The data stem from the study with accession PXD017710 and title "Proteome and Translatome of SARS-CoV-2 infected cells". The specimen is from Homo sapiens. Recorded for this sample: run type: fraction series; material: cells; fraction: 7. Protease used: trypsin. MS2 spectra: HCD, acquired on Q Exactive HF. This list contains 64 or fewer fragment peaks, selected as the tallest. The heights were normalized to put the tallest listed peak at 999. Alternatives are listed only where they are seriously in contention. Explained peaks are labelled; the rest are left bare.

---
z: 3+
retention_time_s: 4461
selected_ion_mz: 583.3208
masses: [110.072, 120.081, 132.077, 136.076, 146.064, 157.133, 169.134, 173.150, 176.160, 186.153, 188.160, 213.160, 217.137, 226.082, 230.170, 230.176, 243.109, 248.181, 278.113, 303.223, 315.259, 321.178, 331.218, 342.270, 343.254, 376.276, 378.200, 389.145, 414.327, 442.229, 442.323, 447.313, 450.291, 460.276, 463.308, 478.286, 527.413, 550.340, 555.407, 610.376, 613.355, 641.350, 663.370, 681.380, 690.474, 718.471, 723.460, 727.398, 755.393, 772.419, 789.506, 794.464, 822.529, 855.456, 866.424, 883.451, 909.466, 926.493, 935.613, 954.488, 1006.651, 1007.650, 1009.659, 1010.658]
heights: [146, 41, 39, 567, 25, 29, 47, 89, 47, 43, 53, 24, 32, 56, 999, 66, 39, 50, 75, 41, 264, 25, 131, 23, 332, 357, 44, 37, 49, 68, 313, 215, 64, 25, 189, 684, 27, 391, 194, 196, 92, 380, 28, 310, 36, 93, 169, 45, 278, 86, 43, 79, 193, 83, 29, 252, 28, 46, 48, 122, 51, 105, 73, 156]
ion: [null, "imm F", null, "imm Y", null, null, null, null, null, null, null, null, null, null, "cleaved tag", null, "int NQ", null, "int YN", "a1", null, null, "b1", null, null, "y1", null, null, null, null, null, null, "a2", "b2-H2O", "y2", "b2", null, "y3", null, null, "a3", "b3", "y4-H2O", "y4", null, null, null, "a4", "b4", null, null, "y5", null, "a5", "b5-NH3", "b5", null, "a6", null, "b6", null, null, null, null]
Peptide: (tmt)-TFYNQAIMSSK(tmt)
Reliability: firm
Calculated mass: 1746.9380 Da
Precursor error: +1.4 ppm
Explained intensity: 60%
Cleavages seen: 10 of 10
Protein: Methylcrotonoyl-CoA carboxylase beta chain, mitochondrial (MCCC2, Q9HCC0)
Residues: 194-204
Observed mass: 1746.941 Da
Stretches of unproven order: none